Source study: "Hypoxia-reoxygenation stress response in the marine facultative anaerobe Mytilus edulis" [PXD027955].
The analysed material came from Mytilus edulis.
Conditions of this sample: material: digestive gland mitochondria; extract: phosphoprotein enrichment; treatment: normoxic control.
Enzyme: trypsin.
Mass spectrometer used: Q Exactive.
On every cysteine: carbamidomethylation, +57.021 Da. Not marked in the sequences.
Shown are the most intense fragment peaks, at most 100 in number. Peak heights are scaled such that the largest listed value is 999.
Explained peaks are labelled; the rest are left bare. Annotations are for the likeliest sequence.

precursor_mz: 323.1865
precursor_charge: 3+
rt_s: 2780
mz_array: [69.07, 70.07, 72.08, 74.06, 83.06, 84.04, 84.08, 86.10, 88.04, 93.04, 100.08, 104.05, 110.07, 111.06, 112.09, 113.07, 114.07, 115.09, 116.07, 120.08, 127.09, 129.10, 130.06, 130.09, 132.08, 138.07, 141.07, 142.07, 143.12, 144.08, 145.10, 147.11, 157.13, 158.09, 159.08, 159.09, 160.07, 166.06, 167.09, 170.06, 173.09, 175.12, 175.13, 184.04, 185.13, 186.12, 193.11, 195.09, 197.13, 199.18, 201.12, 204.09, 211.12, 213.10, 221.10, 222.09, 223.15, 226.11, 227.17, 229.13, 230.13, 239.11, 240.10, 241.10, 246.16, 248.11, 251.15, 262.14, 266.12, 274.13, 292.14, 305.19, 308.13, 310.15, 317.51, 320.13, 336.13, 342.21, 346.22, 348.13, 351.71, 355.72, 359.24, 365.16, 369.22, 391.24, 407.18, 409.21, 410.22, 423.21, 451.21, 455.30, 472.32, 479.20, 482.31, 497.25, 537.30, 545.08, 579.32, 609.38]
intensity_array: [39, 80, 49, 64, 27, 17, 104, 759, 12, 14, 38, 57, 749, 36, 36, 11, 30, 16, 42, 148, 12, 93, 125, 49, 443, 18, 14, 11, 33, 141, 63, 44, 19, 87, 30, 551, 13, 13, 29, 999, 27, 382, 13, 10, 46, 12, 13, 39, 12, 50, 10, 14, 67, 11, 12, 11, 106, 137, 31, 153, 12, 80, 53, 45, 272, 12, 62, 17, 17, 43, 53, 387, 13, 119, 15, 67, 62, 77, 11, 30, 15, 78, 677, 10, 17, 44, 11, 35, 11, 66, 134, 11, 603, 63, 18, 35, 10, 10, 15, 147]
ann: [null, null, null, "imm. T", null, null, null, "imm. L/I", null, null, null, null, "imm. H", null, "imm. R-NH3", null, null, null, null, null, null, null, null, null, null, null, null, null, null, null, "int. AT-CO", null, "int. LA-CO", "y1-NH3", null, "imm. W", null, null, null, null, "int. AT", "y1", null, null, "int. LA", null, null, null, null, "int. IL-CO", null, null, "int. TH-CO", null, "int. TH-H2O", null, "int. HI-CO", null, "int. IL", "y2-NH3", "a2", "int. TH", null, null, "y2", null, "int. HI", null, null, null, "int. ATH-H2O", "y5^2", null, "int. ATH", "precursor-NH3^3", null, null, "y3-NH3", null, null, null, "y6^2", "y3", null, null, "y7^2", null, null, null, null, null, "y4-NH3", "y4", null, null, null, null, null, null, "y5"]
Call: WATHILAR
Confidence: secure
Formula: C45H70N14O10
Intensity explained: 60%
Cleavages seen: 7 of 7
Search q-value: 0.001
Neutral mass: 966.538 Da
Residues the ladder does not order: none